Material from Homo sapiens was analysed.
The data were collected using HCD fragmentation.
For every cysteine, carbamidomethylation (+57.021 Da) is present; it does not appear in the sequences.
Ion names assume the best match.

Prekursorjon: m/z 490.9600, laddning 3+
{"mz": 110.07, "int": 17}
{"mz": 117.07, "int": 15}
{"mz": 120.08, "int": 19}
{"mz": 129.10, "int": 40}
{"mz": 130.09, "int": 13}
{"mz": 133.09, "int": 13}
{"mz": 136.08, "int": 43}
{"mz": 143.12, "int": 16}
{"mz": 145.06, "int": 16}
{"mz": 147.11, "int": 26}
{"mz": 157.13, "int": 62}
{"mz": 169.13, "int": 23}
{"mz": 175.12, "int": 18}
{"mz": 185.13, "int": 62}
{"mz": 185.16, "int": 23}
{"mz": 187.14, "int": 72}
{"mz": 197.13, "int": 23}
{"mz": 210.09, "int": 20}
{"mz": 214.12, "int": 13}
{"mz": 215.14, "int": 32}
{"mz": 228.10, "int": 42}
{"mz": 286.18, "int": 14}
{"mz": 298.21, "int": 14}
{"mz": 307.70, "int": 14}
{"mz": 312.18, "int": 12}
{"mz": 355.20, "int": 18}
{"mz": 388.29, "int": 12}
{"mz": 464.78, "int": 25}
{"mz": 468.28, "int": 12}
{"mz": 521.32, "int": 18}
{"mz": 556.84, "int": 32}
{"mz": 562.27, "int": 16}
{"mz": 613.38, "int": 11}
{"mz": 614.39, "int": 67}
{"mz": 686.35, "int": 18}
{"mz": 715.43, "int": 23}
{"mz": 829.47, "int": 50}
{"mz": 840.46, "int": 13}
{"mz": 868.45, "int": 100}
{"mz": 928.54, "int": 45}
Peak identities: y5 614.39, y7 829.47, y8 928.54, b3-H2O 228.10, y1-H2O 129.10, y10²⁺ 556.84, y1 147.11, y8²⁺ 464.78, y6 715.43, internal PEK 355.20, y9²⁺ 521.32, b2 145.06, a2 117.07, internal TLA 286.18, internal LAI 298.21, y5²⁺ 307.70, y1-NH3 130.09, internal PEKL 468.28, y3 388.29, y11²⁺ 613.38
Best match: GSTLAIVNTPEKLK 90%
Modifications: none | Elemental formula: C65H115N17O21 | Calculated monoisotopic mass: 1469.8453 Da | Share of listed intensity explained: 45% | Neutral mass: 1469.858 Da | Residues whose order the peaks leave open: G1-S2, P10-E11, K12-L13